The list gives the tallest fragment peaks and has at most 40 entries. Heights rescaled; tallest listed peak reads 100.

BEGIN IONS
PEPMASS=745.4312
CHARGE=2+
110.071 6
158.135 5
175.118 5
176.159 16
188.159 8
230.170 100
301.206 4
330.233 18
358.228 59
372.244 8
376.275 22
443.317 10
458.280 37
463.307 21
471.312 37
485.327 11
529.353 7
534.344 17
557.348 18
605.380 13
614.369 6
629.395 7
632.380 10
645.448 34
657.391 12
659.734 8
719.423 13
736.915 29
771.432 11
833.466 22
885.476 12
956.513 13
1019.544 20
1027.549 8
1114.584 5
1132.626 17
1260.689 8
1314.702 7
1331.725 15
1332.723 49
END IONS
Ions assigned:
intact tag	230.170
b1	358.228
b2	471.312
parent-NH3++	736.915
y1	376.275
y6	833.466
y2	463.307
y7	1019.544
a1	330.233
y8	1132.626
y3	534.344
b6	956.513
y4	605.380
y5	719.423
b5	885.476
b3	657.391
b4	771.432
a2	443.317
b7	1027.549
a3	629.395
b8	1114.584
Putative peptide: (tmt)-QLWNNAASK(tmt), probability 99%
Modifications: a TMT 6/10/11-plex tag on the N-terminus and a TMT 6/10/11-plex tag on K9 | Formula: C61[13C]8H110N16[15N]2O18 | Calculated mass: 1488.8455 Da | Intensity explained: 64% | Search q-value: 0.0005 | From protein: Interferon-related developmental regulator 2 (NEMVEDRAFT_v1g80075, A7RG11) | Residues: 313-321 | Taxon: Nematostella vectensis | Order taken from the database: none

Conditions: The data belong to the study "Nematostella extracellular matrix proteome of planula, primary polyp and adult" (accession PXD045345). The biological material was derived from Nematostella vectensis. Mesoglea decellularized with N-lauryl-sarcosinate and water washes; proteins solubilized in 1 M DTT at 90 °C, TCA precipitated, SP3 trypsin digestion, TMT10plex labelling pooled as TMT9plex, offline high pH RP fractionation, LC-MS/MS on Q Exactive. Sample conditions: material: decellularized mesoglea (extracellular matrix). The proteins were cleaved with trypsin. MS instrument: Q Exactive.